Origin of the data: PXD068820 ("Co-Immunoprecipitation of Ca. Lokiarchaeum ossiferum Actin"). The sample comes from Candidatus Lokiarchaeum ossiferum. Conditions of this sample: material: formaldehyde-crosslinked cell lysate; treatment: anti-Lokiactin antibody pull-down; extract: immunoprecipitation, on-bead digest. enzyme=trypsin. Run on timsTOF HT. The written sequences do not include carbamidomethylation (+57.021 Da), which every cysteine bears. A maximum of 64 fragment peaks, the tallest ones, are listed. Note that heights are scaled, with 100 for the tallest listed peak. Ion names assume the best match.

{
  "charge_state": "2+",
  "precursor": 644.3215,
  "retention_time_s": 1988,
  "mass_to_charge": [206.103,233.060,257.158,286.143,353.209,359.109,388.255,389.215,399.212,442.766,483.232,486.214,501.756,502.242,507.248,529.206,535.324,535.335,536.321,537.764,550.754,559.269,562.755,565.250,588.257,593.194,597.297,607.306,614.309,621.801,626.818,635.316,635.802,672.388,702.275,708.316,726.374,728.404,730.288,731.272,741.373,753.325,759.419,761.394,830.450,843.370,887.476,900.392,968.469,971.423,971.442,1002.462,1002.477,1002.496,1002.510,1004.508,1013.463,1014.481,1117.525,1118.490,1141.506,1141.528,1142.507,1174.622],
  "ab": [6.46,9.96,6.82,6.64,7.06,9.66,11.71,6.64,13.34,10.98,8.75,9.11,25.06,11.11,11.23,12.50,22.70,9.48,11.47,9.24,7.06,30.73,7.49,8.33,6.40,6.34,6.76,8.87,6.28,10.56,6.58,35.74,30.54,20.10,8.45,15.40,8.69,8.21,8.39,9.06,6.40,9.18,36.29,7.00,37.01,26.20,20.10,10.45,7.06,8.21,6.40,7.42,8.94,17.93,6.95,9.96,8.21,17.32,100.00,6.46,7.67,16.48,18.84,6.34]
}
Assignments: y3 (388.255), y4 (535.324), y5 (672.388), y6 (759.419), y7 (830.450), y8 (887.476), y9 (1002.496), y9++ (501.756), y10 (1117.525), y10++ (559.269), b3 (286.143), b8 (753.325), b9 (900.392), b10 (1013.463), b11 (1141.528), y10-NH3++ (550.754), y11-NH3++ (607.306), b11-NH3++ (562.755), parent-H2O++ (635.316), parent-NH3++ (635.802)
ID: GIDDGASHFLQK
ID confidence: confident, 99%
Modifications: none; Bond coverage: 10 of 11; Source protein: Thermosome subunit alpha (NEF87_004053, A0ABY6HW68); Organism: Candidatus Lokiarchaeum; Neutral mass: 1286.628 Da